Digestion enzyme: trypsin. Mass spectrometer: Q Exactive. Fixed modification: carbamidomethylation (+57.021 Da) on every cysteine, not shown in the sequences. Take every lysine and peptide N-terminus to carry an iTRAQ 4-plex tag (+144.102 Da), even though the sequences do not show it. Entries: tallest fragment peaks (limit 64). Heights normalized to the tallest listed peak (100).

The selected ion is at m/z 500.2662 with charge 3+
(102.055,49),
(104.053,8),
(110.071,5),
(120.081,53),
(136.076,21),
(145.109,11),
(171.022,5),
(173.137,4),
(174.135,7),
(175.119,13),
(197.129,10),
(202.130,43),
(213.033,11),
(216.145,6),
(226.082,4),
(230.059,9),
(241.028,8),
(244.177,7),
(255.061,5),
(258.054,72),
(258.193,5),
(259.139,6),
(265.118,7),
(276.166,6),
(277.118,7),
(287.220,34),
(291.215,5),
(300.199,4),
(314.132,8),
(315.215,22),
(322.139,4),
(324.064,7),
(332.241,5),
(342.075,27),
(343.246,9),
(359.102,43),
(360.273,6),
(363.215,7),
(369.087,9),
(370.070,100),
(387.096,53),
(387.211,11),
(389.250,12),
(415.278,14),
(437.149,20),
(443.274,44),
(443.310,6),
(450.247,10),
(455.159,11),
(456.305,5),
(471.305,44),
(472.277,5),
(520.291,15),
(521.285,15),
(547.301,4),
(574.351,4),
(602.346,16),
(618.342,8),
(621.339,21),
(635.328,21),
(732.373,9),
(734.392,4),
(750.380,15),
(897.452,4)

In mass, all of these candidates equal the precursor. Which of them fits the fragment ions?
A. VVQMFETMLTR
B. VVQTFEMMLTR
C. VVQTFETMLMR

A

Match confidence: 0.99
Assignments:
immonium E: 102.06
immonium M: 104.05
immonium F: 120.08
tag ion: 145.11
y1: 175.12
b1: 244.18
y2-NH3: 259.14
y2: 276.17
b2: 343.25
y3: 389.25
a3: 443.31
b3: 471.31
y4: 520.29
a4: 574.35
b4: 602.35
y5: 621.34
y6: 750.38
y7: 897.45